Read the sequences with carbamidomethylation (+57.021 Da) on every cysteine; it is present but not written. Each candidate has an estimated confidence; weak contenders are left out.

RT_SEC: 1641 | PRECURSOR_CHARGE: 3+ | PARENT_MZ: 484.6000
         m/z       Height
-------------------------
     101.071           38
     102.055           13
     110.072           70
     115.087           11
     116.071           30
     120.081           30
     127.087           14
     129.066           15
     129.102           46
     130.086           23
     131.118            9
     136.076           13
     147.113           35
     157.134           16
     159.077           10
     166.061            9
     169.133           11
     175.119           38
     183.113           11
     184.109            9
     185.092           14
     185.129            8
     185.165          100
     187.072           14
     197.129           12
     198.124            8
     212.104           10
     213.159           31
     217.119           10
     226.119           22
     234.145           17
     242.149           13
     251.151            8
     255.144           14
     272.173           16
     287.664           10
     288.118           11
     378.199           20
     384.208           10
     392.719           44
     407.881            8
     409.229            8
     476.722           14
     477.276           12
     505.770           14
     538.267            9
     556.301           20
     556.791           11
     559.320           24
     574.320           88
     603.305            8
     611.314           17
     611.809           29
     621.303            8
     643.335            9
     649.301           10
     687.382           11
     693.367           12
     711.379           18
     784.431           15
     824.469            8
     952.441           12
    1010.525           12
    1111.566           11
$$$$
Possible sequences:
* VLQTGELHPVGSSK	very strong, 99%
Formula: C63H106N18O21
Monoisotopic mass: 1450.7780 Da
Matched intensity: 57%
Bond coverage: 9 of 13
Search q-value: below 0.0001
Source protein: Sigma-54 dependent DNA-binding response regulator (MXAN_7143, Q1CWG7)
Location: 287-300
Residues the ladder does not order: V1-L2, G5-E6, P9-V10, G11-S12
What each peak is: [(147.113, "y1"), (234.145, "y2"), (378.199, "y4"), (574.320, "y6"), (287.664, "y6 2+"), (711.379, "y7"), (824.469, "y8"), (1010.525, "y10"), (505.770, "y10 2+"), (1111.566, "y11"), (213.159, "b2"), (129.102, "y1-H2O"), (130.086, "y1-NH3"), (217.119, "y2-NH3"), (693.367, "y7-H2O"), (611.809, "y12-NH3 2+"), (611.314, "b6-NH3"), (185.165, "a2"), (159.077, "int TG"), (169.133, "int PV-CO"), (187.072, "int GE"), (197.129, "int PV"), (242.149, "int LQ"), (251.151, "int LH"), (288.118, "int TGE"), (101.071, "imm Q"), (102.055, "imm E"), (110.072, "imm H")]

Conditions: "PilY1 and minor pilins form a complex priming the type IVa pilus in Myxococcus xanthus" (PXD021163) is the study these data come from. The sample derives from Myxococcus xanthus DK 1622. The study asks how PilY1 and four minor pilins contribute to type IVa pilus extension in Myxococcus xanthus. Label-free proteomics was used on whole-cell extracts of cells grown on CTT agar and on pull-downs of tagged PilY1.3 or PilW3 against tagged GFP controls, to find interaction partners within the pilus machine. Protease used: trypsin. Instrument for these spectra: Q Exactive.